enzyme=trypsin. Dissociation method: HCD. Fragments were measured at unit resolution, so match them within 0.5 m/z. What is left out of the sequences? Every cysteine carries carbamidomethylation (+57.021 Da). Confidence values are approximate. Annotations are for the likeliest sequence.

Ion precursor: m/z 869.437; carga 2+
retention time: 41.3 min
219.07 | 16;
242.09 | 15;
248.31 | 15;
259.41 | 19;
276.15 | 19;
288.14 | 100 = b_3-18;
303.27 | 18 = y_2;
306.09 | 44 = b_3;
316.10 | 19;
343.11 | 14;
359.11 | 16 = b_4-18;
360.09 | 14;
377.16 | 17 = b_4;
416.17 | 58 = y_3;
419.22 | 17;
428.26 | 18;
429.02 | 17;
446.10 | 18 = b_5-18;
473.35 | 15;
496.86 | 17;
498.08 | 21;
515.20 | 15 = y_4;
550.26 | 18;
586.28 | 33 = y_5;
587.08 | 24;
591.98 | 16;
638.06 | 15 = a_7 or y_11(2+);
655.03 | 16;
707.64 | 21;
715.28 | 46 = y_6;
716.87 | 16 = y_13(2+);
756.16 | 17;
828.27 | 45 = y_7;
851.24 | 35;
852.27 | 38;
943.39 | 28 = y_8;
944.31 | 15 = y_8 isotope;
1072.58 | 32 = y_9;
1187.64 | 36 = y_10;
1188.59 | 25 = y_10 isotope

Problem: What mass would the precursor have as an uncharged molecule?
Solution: Taking the proton mass 1.00728 off the m/z and then multiplying by 2 gives 1736.859 Da.

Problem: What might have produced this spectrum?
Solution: GTFASSDEDIEAVLKR
Confidence in the match: 0.99

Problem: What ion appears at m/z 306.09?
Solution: Ion: b_3. m/z: 306.09. Corresponds to the first 3 residues (GTF), charge 1+.

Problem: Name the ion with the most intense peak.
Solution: m/z 288.14 is assigned as b_3-18, that is, the first 3 residues (GTF), charge 1+ after loss of water.

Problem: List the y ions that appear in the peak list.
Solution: y2, y3, y4, y5, y6, y7, y8, y9, y10 and y13.

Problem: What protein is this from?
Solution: Carbamoyl phosphate synthase pyrimidine-specific small chain (pyrAA, P25993), residues 128 to 143.